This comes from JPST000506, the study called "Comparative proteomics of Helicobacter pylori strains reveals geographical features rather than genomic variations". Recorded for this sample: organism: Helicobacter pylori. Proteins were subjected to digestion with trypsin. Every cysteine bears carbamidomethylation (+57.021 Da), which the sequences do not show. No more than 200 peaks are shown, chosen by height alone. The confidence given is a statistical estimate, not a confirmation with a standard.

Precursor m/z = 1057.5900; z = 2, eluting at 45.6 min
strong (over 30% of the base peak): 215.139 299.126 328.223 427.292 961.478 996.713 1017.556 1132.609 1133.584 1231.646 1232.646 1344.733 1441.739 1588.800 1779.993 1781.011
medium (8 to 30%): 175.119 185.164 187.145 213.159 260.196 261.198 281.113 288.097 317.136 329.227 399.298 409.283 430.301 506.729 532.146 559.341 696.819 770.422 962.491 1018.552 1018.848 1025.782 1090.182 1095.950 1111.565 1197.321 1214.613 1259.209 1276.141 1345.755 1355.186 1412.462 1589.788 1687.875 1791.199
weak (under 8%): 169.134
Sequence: TILVVDEIVDSGNSLEAVLK [0.90]
Modifications: none; Formula: C93H160N22O33; Calculated monoisotopic mass: 2113.1518 Da; Precursor mass error: +6.4 ppm; Share of listed intensity explained: 47%; Stretches of unproven order: T1-I2, D6-E7, V9-D10, S11-L15, A17-V18, L19-K20
Assignments:
mz,ion
260.196,y2
430.301,y4
559.341,y5
1017.556,y10
1231.646,y12
1344.733,y13
1588.800,y15
1687.875,y16
215.139,b2
328.223,b3
427.292,b4
770.422,b7
1214.613,y12-NH3
409.283,b4-H2O
187.145,a2
399.298,a4
185.164,internal LV-CO
213.159,internal LV
329.227,b3 M+1
1018.552,y10 M+1
1232.646,y12 M+1